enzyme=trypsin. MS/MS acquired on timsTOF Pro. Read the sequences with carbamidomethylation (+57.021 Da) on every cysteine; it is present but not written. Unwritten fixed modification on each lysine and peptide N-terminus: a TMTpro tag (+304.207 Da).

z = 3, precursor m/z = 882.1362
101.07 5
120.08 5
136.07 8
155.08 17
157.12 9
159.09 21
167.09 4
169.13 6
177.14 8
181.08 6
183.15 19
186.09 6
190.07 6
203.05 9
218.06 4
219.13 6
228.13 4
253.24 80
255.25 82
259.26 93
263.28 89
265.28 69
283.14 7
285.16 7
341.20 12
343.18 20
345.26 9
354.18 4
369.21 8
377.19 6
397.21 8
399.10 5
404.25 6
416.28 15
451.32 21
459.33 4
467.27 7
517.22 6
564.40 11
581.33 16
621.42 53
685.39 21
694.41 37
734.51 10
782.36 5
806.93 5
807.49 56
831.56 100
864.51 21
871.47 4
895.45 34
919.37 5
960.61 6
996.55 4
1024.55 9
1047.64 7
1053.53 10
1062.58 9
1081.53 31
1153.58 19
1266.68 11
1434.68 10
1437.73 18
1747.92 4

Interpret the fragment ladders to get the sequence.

Neutral precursor mass: 2643.387 Da, from m/z 882.1362 at charge 3+.

y fragments, read from the C-terminus, starting with one water and one proton (19.018):
y1 451.32: +432.30 = K(+304.21)
y2 564.40: +113.08 = L/I
y3 621.42: +57.02 = G
y4 734.51: +113.09 = L/I
y5 831.56: +97.05 = P
y6 960.61: +129.05 = E
y7 1047.64: +87.03 = S
Spacing between the final y ion and MH+: 1596.75 = a stretch that the mass alone does not identify

Reading the b ions from the N-terminus, with a proton (1.007) as the start:
b2 581.33: +580.32 = a gap that could be E + F, after taking off the terminal +304.21
b3 694.41: +113.08 = L/I
b4 807.49: +113.08 = L/I
b5 864.51: +57.02 = G
b6 1024.55: +160.04 = C(+57.02)
b7 1153.58: +129.03 = E
b8 1266.68: +113.10 = L/I
b10 1437.73: +171.05 = a gap that could be G + N

Across the two ladders, b 1437.73 to the complement of y 1047.64: 160.03 = C(+57.02)

Together the steps give [580.32]LLGCEL[171.05]CSEPLGLK, with each open stretch written as its mass. Any L could be I.

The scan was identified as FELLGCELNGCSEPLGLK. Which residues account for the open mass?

Gap 580.32 -> [+304.2071]-FE (580.318)
Gap 171.05 -> NG (171.064)
Total: 2643.390 Da calculated, 2643.387 Da from the precursor.

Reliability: high, 99%
Assigned peaks:
ion	m/z
imm(F)	120.08
internal EPLG	397.21
y(5)++	416.28
y(1)+	451.32
y(2)+	564.40
b(2)+	581.33
y(3)+	621.42
b(3)+	694.41
y(4)+	734.51
b(4)+	807.49
y(5)+	831.56
b(5)+	864.51
y(6)+	960.61
a(6)+	996.55
b(6)+	1024.55
y(7)+	1047.64
b(7)+	1153.58
b(8)+	1266.68
b(10)+	1437.73